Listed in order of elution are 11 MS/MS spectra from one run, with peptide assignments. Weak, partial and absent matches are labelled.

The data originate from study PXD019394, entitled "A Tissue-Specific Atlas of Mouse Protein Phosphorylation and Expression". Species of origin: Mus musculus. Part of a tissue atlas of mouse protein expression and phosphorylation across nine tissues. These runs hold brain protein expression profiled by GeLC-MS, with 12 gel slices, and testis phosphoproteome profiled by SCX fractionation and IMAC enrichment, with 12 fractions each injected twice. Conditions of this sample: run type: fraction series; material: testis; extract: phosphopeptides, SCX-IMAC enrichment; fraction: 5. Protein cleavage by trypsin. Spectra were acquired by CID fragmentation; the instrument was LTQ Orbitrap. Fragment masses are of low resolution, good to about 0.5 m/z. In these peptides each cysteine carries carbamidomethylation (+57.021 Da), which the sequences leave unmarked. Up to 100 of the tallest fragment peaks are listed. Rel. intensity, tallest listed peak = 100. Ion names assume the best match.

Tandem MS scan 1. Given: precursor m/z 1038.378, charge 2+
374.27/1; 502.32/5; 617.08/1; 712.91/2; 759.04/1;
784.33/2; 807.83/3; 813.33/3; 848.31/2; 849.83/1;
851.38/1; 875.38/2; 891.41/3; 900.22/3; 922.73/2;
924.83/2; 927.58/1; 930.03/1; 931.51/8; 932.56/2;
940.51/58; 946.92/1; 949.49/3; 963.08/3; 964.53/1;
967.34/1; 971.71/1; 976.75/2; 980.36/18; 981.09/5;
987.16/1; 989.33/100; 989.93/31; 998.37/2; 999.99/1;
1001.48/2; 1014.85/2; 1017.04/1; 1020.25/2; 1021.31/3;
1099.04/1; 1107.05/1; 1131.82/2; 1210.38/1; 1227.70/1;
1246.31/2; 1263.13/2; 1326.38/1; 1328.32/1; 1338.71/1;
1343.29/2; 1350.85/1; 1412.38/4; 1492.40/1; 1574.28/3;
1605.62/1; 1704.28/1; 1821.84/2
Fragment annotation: 502.32: y4 | 1343.29: y11 | 813.33: y13²⁺ +DS(ph) | 900.22: y15²⁺ +SS | 1574.28: b13 | 1412.38: y12-H3PO4 | 807.83: y14-H3PO4²⁺ | 891.41: y15-H2O²⁺ | 989.33: p-H3PO4²⁺
Interpretation: IYSSDS(ph)DEGS(ph)EEDKAQR
Est. probability: 0.70
Not ruled out: IYSS(ph)DSDEGS(ph)EEDKAQR [0.25]
Localization is not certain.

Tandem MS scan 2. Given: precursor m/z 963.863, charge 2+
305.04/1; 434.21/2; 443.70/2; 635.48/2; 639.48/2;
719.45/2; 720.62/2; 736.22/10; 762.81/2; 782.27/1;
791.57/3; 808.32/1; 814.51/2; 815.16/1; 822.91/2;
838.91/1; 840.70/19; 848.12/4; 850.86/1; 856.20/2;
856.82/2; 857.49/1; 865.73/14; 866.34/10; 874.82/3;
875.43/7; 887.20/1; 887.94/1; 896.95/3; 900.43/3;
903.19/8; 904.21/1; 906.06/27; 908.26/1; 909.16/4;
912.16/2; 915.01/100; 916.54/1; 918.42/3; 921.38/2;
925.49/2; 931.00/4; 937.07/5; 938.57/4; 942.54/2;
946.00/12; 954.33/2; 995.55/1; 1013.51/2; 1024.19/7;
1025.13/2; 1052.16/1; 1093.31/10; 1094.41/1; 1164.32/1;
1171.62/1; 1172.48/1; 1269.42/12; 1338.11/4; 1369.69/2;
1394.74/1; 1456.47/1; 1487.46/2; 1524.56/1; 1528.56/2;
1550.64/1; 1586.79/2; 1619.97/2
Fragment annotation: 736.22: y7 | 903.19: y8 +S(ph) | 1269.42: y11 +PRL | 840.70: y15²⁺ | 1024.19: b9 | 918.42: y9-H3PO4 | 791.57: y15-H3PO4²⁺ | 1093.31: b10-H3PO4 | 915.01: p-H3PO4²⁺ | 904.21: y8 13C | 1025.13: b9 13C | 1094.41: b10-H3PO4 13C
Interpretation: SCGGES(ph)PRLS(ph)PCSSTGK
Est. probability: 0.75
Not ruled out: SCGGES(ph)PRLSPCSS(ph)TGK [0.05]; SCGGES(ph)PRLSPCS(ph)STGK [0.05]
Localization is not certain.

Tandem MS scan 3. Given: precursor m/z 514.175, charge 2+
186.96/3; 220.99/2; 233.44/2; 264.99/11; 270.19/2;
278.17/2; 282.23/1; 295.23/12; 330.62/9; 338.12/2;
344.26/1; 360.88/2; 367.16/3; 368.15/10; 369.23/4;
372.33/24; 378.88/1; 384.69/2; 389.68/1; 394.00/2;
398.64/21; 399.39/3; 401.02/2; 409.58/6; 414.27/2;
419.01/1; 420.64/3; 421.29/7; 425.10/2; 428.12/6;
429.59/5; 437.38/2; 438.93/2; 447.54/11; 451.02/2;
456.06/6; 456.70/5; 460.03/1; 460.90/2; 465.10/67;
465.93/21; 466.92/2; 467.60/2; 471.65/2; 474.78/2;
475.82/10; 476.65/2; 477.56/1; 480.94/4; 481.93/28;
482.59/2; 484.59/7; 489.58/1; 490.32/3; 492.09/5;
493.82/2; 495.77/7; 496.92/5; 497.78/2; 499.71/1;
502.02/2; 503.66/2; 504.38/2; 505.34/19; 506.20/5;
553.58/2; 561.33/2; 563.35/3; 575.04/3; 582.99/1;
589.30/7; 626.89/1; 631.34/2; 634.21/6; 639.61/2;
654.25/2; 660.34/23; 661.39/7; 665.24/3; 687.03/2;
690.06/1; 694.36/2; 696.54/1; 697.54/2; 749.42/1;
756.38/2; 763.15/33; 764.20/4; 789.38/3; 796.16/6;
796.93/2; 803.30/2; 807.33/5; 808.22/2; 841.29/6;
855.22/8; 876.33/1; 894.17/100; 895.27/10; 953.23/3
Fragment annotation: 264.99: y2 +MD | 394.00: y3 +E | 634.21: b5 | 763.15: b6 +E | 894.17: b7 +M | 447.54: b7²⁺ | 665.24: b6-H3PO4 | 796.16: b7-H3PO4 | 398.64: b7-H3PO4²⁺ | 465.10: p-H3PO4²⁺ | 505.34: p-H2O²⁺ | 764.20: b6 13C | 895.27: b7 13C
Interpretation: SHIS(ph)EEMD
Est. probability: 0.95

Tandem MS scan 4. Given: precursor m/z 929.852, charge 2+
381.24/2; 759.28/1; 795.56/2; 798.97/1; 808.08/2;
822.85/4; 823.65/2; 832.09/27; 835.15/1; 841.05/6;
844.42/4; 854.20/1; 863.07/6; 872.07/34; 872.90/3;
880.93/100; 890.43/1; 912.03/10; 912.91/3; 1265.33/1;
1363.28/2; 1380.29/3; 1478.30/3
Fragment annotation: 863.07: y7 | 844.42: y15²⁺ | 1363.28: b13 | 1478.30: b14 +D | 795.56: y15-H3PO4²⁺ | 1265.33: b13-H3PO4 | 1380.29: b14-H3PO4 | 808.08: b16-H3PO4²⁺ | 880.93: p-H3PO4²⁺
Interpretation: GNGS(ph)GGSRENS(ph)TVDFSK
Est. probability: 0.25
Not ruled out: GNGSGGS(ph)RENS(ph)TVDFSK [0.20]; GNGS(ph)GGSRENST(ph)VDFSK [0.15]; GNGS(ph)GGS(ph)RENSTVDFSK [0.10]
Localization is not certain.

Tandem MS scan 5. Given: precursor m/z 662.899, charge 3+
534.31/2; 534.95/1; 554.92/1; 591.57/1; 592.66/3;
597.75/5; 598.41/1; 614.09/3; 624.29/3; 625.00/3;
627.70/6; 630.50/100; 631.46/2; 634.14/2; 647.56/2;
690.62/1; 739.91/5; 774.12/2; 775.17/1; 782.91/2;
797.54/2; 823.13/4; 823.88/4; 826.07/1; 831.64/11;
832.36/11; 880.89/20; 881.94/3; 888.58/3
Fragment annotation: 739.91: y11²⁺ | 880.89: y13²⁺ +S(ph)D | 831.64: y13-H3PO4²⁺ | 888.58: y14-H3PO4²⁺ | 630.50: p-H3PO4³⁺
Interpretation: ILS(ph)DS(ph)EDCEEKCGER
Est. probability: 0.90

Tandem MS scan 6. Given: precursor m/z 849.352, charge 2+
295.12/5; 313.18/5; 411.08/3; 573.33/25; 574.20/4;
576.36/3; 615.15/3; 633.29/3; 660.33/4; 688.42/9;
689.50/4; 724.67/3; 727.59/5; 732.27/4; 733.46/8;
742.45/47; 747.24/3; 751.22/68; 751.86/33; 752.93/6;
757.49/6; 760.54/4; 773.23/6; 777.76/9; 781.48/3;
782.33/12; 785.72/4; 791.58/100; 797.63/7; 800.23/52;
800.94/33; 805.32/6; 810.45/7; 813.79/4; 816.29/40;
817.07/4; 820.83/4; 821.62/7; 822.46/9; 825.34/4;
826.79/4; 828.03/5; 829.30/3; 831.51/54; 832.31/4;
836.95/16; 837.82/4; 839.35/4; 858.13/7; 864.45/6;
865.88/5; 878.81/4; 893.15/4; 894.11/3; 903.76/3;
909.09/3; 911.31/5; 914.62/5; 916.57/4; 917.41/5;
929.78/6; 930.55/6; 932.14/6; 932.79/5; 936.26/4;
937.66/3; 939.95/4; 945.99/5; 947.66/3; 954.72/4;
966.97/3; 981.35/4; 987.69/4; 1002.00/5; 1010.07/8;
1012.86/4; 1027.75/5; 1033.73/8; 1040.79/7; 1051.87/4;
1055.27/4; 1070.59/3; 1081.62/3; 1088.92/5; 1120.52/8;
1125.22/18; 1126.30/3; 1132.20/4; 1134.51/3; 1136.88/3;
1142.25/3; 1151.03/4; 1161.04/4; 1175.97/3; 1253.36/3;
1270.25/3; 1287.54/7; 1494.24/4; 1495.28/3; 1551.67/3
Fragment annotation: 573.33: y7 | 688.42: y8 +D | 1033.73: y11 +TML | 1120.52: y12 +S | 1287.54: y13 +S(ph) | 411.08: b3 +RS(ph)S | 1010.07: b8 | 1125.22: b9 +D | 1253.36: b11 +GA | 1551.67: b15 | 313.18: b3-H3PO4 | 800.23: p-H3PO4²⁺ | 574.20: y7 13C | 689.50: y8 13C | 1126.30: b9 13C
Interpretation: RS(ph)SS(ph)STMLDGAGALGK
Est. probability: 0.45
Not ruled out: RSS(ph)S(ph)STMLDGAGALGK [0.20]; RS(ph)SSS(ph)TMLDGAGALGK [0.10]; RSS(ph)SS(ph)TMLDGAGALGK [0.05]
Localization is not certain.

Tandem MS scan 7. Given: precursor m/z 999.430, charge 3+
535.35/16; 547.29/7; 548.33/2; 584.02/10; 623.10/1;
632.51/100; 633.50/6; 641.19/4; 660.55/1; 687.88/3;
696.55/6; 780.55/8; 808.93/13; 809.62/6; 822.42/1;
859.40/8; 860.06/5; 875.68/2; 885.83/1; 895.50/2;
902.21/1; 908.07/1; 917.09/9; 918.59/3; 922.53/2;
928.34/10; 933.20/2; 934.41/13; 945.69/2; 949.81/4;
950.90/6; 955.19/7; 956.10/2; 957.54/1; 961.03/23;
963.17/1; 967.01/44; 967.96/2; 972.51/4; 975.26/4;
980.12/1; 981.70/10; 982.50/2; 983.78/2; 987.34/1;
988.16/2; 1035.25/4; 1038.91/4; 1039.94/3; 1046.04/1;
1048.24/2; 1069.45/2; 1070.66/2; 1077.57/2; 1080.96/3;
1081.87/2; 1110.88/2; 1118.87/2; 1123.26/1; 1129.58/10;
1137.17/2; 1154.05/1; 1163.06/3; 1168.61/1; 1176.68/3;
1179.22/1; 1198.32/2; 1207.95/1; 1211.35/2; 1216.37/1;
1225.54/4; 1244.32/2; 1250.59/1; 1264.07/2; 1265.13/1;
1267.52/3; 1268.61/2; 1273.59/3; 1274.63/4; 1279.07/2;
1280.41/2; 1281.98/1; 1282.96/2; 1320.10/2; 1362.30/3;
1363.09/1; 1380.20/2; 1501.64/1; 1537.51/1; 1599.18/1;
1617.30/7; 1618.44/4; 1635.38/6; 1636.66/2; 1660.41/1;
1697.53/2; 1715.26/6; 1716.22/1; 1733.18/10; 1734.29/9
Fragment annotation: 547.29: y5 | 972.51: y9 | 1069.45: y10 +P | 535.35: y10²⁺ | 584.02: y11²⁺ +P | 632.51: y12²⁺ +P | 696.55: y13²⁺ +Q | 808.93: y16²⁺ +GPA | 859.40: y17²⁺ +T | 917.09: y18²⁺ +D | 981.70: y19²⁺ +E | 1129.58: y21²⁺ +T(ph)D | 1320.10: y24²⁺ +S(ph)DV | 1035.25: b8 | 641.19: b6-H3PO4 | 1176.68: b22-H3PO4²⁺ | 967.01: p-H3PO4³⁺ | 548.33: y5 13C
Interpretation: EDLS(ph)DVT(ph)DEDTGPAQPPPPSKLPGAFR
Est. probability: 0.90

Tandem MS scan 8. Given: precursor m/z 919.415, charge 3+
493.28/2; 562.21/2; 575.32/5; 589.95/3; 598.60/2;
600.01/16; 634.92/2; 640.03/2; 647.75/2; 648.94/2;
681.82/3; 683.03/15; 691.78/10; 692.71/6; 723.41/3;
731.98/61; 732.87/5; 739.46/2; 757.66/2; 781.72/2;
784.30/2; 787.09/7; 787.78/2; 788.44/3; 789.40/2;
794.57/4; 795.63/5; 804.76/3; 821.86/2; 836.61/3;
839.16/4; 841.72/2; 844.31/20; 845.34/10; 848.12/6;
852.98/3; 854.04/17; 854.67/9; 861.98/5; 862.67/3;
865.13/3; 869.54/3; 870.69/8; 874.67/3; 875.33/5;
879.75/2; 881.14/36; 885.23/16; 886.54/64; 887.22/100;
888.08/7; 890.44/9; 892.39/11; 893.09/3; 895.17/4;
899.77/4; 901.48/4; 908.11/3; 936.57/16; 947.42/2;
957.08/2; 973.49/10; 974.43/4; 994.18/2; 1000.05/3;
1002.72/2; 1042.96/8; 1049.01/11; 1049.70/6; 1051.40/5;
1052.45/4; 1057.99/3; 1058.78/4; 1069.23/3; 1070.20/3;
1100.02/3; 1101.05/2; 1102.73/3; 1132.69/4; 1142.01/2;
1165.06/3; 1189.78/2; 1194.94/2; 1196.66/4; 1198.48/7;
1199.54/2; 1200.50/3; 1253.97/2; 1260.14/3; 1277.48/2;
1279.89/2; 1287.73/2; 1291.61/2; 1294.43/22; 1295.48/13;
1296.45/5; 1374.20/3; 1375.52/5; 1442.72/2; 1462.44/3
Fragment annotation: 575.32: y4 | 788.44: y6 +NV | 973.49: y9 +GAG | 600.01: y11²⁺ +PQ | 1462.44: y13 +PS(ph) | 731.98: y13²⁺ | 844.31: y15²⁺ +PQ | 936.57: y17²⁺ +PS | 1049.01: y19²⁺ +PQ | 493.28: b4 | 885.23: b7 +S(ph)PQ | 1069.23: b9 +PS | 1294.43: b11 +PQ | 892.39: b15²⁺ | 562.21: b5-H3PO4 | 1051.40: b9-H2O | 1100.02: b21-H3PO4²⁺ | 683.03: y13-H3PO4²⁺ or y12²⁺ | 887.22: p-H3PO4³⁺ | 974.43: y9 13C | 1052.45: b9-H2O 13C | 1295.48: b11 13C
Interpretation: LHLES(ph)PQPSPQPS(ph)PQGAGNVDVWR
Est. probability: 0.98

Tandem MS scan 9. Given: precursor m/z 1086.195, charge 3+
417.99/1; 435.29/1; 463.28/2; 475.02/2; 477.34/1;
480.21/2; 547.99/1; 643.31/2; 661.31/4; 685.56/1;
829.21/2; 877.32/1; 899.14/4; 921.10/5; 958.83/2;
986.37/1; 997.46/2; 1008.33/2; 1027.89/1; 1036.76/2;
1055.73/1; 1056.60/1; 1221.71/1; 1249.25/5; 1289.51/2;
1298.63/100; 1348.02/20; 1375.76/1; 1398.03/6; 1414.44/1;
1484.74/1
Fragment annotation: 921.10: y17²⁺ | 1298.63: y24²⁺ | 1348.02: y25²⁺ +V | 899.14: y25³⁺ | 1398.03: y26²⁺ +V | 661.31: b6 | 958.83: y9-H3PO4 | 480.21: y9-H3PO4²⁺
Interpretation: LADYVVPGCQTVLSPTASEPDTTLTKTS(ph)PK
Est. probability: 0.60
Not ruled out: LADYVVPGCQTVLSPTASEPDTTLT(ph)KTSPK [0.10]; LADYVVPGCQTVLSPTASEPDTTLTKT(ph)SPK [0.10]
Localization is not certain.

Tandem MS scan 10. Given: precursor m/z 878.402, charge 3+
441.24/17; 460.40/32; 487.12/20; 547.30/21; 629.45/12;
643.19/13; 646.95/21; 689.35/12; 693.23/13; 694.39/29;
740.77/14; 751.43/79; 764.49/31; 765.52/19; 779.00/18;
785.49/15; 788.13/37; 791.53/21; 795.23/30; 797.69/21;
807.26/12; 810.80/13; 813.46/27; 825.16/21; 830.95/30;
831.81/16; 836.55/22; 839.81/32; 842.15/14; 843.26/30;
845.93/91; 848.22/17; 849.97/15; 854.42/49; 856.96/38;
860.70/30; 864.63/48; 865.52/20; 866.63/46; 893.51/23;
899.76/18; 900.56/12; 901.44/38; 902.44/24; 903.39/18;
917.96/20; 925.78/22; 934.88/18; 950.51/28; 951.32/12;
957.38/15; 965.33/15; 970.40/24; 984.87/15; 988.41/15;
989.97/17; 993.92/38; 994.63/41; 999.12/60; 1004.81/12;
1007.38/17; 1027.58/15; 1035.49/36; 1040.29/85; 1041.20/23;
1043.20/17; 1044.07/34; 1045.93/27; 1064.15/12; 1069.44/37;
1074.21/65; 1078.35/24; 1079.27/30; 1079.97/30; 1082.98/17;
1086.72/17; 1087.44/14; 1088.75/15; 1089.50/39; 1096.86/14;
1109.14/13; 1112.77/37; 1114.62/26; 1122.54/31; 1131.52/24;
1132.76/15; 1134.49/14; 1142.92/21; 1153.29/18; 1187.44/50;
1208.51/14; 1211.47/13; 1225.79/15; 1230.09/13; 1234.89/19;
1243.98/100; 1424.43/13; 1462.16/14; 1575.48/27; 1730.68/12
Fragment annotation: 460.40: y4 | 547.30: y5 +S | 694.39: y6 +F | 751.43: y7 +G | 1040.29: y9 +CE | 785.49: y14²⁺ | 950.51: y17²⁺ +TTQ | 993.92: y18²⁺ +S | 1074.21: y19²⁺ +C | 1131.52: y20²⁺ +D | 487.12: b4 | 740.77: b13²⁺ | 797.69: b14²⁺ +L | 970.40: b17²⁺ +CEG | 1044.07: b18²⁺ +F | 1087.44: b19²⁺ +S | 1187.44: b21²⁺ +EA | 1243.98: b22²⁺ +L | 1134.49: b10-NH3 | 1041.20: y9 13C
Interpretation: (pyro)-QFLDCSTTQSDLTLCEGFSEALK
Est. probability: 0.90

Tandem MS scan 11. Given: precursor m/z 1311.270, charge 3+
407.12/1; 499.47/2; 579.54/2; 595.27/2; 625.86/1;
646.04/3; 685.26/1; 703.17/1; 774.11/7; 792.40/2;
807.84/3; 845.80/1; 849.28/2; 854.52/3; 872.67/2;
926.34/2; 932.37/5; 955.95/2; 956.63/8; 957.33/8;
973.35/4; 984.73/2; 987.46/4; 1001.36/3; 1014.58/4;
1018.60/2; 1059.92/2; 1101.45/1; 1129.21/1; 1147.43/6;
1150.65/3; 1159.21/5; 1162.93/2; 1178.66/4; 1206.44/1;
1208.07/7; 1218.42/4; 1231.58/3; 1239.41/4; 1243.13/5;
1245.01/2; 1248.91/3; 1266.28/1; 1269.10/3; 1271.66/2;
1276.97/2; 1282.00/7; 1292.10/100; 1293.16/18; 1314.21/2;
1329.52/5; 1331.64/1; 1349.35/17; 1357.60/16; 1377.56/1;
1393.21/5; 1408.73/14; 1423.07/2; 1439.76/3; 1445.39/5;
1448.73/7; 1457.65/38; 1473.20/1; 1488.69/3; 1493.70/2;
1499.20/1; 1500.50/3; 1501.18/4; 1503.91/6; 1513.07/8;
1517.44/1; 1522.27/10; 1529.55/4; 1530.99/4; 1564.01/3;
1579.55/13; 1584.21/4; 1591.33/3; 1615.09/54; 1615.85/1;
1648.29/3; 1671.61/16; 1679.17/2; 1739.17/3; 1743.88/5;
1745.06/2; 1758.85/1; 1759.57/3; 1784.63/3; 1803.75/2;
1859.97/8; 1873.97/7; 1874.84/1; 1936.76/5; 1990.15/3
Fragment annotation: 956.63: y9 | 1208.07: y22²⁺ | 1292.10: y24²⁺ +PA | 1357.60: y25²⁺ +M | 1393.21: y26²⁺ +A | 1457.65: y27²⁺ +E | 1522.27: y28²⁺ +E | 1579.55: y29²⁺ +D | 1615.09: y30²⁺ +A | 1671.61: y31²⁺ +L | 774.11: b7 | 1147.43: b10 +DEE | 1218.42: b11 +A | 1349.35: b12 +M | 1243.13: y24-H3PO4²⁺ | 1408.73: y27-H3PO4²⁺ | 1859.97: y35-H3PO4²⁺ | 1500.50: b14-NH3 | 1759.57: b16-H2O | 1439.76: b27-H3PO4²⁺
Interpretation: DQAQFLADEEAMPALFSALSVSSTERT(ph)PPSSSEQPK
Est. probability: 0.20
Not ruled out: DQAQFLADEEAMPALFSALSVSS(ph)TERTPPSSSEQPK [0.20]; DQAQFLADEEAMPALFSALSVS(ph)STERTPPSSSEQPK [0.15]; DQAQFLADEEAMPALFS(ph)ALSVSSTERTPPSSSEQPK [0.15]
Localization is not certain.